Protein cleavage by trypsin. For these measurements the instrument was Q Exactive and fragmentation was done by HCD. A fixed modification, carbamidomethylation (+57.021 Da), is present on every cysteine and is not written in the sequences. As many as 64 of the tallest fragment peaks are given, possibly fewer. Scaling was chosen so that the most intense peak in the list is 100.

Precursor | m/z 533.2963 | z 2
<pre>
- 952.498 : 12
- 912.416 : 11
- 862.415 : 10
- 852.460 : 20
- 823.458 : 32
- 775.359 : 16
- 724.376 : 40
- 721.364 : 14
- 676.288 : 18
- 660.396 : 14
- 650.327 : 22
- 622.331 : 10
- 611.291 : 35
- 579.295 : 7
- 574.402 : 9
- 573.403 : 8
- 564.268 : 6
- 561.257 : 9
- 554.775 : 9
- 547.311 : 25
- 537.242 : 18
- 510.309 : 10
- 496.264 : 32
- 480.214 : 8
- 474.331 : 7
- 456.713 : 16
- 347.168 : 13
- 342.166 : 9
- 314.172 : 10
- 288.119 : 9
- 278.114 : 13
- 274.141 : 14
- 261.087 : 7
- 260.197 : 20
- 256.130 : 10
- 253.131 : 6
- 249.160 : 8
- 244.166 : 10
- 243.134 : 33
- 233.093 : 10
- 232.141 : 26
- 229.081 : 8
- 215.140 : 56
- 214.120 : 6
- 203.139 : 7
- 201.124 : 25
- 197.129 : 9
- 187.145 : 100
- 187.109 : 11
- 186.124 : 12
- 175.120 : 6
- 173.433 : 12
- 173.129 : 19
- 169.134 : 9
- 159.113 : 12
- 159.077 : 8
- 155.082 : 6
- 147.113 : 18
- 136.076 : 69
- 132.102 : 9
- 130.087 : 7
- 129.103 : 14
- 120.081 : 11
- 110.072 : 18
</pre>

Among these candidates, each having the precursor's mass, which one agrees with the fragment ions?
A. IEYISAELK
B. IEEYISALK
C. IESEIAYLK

Candidate A. Matched b and y fragment ions: 7 for A, 5 for B and 5 for C.

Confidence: near certain
Peak identities:
129.103	y1-H2O+
130.087	y1-NH3+
136.076	Y immonium
147.113	y1+
215.140	a2+
243.134	b2+
260.197	y2+
288.119	internal SAE
314.172	internal AEL
547.311	y5+
660.396	y6+
823.458	y7+
952.498	y8+